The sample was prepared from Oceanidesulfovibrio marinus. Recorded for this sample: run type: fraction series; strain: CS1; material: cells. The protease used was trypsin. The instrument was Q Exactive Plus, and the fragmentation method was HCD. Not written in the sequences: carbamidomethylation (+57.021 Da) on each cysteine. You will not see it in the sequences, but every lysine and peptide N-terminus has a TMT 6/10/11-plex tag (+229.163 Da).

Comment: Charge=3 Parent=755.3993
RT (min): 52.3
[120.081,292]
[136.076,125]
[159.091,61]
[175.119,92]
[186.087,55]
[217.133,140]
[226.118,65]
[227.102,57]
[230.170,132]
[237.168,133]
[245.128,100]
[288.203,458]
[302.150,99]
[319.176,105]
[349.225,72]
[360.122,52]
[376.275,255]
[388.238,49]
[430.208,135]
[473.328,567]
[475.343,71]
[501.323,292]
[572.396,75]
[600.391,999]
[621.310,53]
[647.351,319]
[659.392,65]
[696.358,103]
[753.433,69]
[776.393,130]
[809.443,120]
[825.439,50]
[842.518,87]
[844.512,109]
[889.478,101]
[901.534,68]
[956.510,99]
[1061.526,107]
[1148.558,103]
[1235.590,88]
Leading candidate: GTIVPFGQSSGDIEPFDLR
How sure: 99%
Modified residues: only the fixed ones; Chemical formula: C99[13C]4H159N24[15N]O32; Calculated mass: 2263.1688 Da; Matched intensity: 74%; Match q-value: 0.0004; Neutral mass: 2263.176 Da; Order not fixed by the main ion series: G1-T2, P5-F6, G11-D12, P15-D17
Labelled peaks: 600.391 -> b4; 473.328 -> a3; 288.203 -> y2; 647.351 -> y5; 120.081 -> immonium F; 501.323 -> b3; 217.133 -> internal-PF-28; 430.208 -> internal-PFGQ; 230.170 -> cleaved tag; 776.393 -> y6; 844.512 -> b6; 1061.526 -> y9; 1148.558 -> y10; 889.478 -> y7; 245.128 -> internal-PF; 302.150 -> internal-PFG; 175.119 -> y1; 1235.590 -> y11; 572.396 -> a4; 901.534 -> b7; 227.102 -> internal-EP; 186.087 -> internal-GQ; 388.238 -> b2